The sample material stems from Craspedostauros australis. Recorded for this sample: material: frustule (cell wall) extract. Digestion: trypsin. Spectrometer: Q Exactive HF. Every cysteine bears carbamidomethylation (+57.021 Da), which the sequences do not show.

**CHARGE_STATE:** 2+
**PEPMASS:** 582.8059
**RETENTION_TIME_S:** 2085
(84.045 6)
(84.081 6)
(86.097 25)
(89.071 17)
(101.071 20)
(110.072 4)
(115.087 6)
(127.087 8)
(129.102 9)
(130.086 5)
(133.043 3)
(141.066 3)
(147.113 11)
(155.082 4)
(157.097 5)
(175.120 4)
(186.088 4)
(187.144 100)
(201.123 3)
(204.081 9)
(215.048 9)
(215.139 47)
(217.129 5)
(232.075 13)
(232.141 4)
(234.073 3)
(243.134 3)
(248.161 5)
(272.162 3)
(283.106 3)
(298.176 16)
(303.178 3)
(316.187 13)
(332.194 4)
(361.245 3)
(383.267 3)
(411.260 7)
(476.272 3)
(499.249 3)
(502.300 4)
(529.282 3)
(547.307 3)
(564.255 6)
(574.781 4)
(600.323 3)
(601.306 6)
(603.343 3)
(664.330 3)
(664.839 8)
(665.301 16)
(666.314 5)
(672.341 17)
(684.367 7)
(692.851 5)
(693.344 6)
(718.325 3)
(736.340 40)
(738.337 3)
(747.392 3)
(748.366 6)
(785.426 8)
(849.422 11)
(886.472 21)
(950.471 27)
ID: TITIATNM(ox)AGR (99%)
Mods: oxidation on M8; Molecular formula: C47H85N15O17S; Mass error: +0.3 ppm; Share of listed intensity explained: 60%; Backbone bonds with an ion: 8 of 10; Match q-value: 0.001; Taxon: Craspedostauros australis; Residues whose order the peaks leave open: T1-I2, N7-M8
Identified fragments: 187.144 -> a2 | 215.139 -> b2 | 736.340 -> y7 | 950.471 -> y9 | 86.097 -> imm(L/I) | 886.472 -> y9-CH4SO | 672.341 -> y7-CH4SO | 298.176 -> b3-H2O | 665.301 -> y6 | 316.187 -> b3 | 849.422 -> y8 | 785.426 -> y8-CH4SO | 411.260 -> b4-H2O | 601.306 -> y6-CH4SO | 564.255 -> y5 | 232.141 -> y2 | 175.120 -> y1 | 303.178 -> y3 | 718.325 -> y7-H2O